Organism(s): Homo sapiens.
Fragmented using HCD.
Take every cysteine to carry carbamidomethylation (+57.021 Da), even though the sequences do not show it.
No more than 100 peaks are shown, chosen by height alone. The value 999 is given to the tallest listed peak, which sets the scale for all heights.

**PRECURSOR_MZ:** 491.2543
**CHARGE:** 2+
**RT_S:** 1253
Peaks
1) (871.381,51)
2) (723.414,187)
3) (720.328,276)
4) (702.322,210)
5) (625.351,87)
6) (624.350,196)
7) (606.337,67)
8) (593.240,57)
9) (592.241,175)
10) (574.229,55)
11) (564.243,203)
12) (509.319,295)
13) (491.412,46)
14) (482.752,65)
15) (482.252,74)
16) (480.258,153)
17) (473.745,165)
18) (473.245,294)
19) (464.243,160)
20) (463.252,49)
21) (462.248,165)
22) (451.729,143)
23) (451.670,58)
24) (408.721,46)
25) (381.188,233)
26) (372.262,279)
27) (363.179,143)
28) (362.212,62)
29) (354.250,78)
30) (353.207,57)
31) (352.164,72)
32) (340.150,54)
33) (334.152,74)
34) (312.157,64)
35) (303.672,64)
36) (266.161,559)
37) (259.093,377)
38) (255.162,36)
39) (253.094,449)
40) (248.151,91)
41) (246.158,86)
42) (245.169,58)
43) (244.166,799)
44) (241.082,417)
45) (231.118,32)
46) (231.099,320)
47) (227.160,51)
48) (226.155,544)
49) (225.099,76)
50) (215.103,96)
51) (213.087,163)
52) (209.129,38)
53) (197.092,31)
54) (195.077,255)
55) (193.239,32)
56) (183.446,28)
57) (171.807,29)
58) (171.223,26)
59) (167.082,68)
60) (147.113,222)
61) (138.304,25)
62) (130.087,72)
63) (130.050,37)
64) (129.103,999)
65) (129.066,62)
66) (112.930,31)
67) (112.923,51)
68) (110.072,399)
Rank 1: EEVDHKPK [almost certain]
Chemical formula: C42H68N12O15
Bonds covered: 6 of 7
From protein: Na(+)/H(+) exchange regulatory cofactor NHE-RF3 (PDZK1, Q5T2W1)
Species: Homo sapiens
Observed mass: 980.494 Da
Order not shown by the fragments: none
Identified fragments: 129.103 (y(1)-H2O+) | 244.166 (y(2)+) | 266.161 (int(HK)) | 226.155 (y(2)-H2O+) | 253.094 (int(DH)) | 241.082 (b(2)-H2O+) | 110.072 (Imm-H) | 259.093 (b(2)+) | 231.099 (a(2)+) | 509.319 (y(4)+) | 372.262 (y(3)+) | 720.328 (b(6)-H2O+) | 381.188 (int(DHK)) | 147.113 (y(1)+) | 624.350 (y(5)+) | 723.414 (y(6)+) | 592.241 (b(5)-H2O+) | 480.258 (int(VDHK)) | 215.103 (int(VD)) | 625.351 (y(5)+ isotope) | 354.250 (y(3)-H2O+) | 225.099 (int(DH-CO)) | 482.252 (parent-H2O++) | 130.087 (y(1)-NH3+) | 352.164 (int(VDH)) | 606.337 (y(5)-H2O+) | 482.752 (parent-H2O++ isotope) | 303.672 (y(5)-H2O++) | 362.212 (y(6)++) | 245.169 (y(2)+ isotope) | 353.207 (y(6)-H2O++) | 593.240 (b(5)-H2O+ isotope) | 340.150 (b(3)-H2O+) | 227.160 (y(2)-H2O+ isotope) | 255.162 (y(4)++)